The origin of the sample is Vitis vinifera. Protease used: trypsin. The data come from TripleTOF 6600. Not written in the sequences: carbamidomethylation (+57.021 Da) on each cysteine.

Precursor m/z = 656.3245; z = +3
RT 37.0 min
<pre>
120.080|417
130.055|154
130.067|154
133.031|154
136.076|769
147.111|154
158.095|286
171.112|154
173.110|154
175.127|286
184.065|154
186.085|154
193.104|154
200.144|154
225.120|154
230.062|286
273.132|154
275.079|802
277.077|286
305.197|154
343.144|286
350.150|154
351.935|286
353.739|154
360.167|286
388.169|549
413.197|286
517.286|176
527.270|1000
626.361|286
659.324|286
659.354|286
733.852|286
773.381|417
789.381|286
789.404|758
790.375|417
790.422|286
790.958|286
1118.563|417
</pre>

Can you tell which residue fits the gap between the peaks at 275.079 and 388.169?
A difference of 113.090 is observed; it matches leucine or isoleucine (L/I), residue mass 113.084.

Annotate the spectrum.
527.270 y4, 626.361 y5, 789.404 y6, 1118.563 y9, 733.852 y12^2, 790.375 y13^2, 275.079 b2, 388.169 b3, 789.381 b13^2, 158.095 y1-NH3, 360.167 a3, 171.112 internal-IG, 136.076 imm Y

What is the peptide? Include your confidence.
CNIIGYQDTLYVHSQR
Est. probability: 0.99

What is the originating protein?
Pectinesterase (PME34, A0A438HXA1), residues 405 to 420 (other genes whose proteins hold it: 2).

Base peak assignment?
m/z 527.270 corresponds to y4, i.e. the last 4 residues (HSQR), charge 1+.